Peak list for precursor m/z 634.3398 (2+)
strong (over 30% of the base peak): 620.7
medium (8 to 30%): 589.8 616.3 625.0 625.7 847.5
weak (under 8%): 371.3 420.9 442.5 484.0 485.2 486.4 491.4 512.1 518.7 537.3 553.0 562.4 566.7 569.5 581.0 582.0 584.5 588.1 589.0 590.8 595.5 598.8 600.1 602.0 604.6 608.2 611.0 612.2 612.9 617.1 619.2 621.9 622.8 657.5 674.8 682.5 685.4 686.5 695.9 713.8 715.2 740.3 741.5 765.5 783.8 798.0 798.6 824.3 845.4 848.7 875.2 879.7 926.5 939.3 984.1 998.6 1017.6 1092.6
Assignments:
625.7 precursor-H2O^2+
589.8 y12-H2O^2+
685.4 y6
926.5 y8
798.6 y7
485.2 y4
371.3 y3
686.5 y6 isotope
Candidate: AAGAAQLTVNSEK[Label:13C(6)15N(2)]
ID confidence: very high, 99%
Other candidates: none close
Monoisotopic mass: 1266.6659 Da
Mass error: -0.7 ppm
Share of listed intensity explained: 14%
Bond coverage: 5 of 12
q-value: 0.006
Protein match: AP-3 complex subunit beta-2 (Ap3b2, Q9JME5)
Protein positions: 1053-1065
Stretches of unproven order: A1-A5, T8-V9, S11-K13

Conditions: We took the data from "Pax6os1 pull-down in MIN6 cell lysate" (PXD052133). Organism(s): Mus musculus. The sample: strain: MIN6; material: cell lysate; treatment: RNA pull-down; bait: Pax6os1 (heavy) mixed with Slc16a1 3' UTR control (light). The digestion used trypsin. MS instrument: Orbitrap Fusion | fragmentation: CID. Fragment m/z values are accurate only to about 0.5.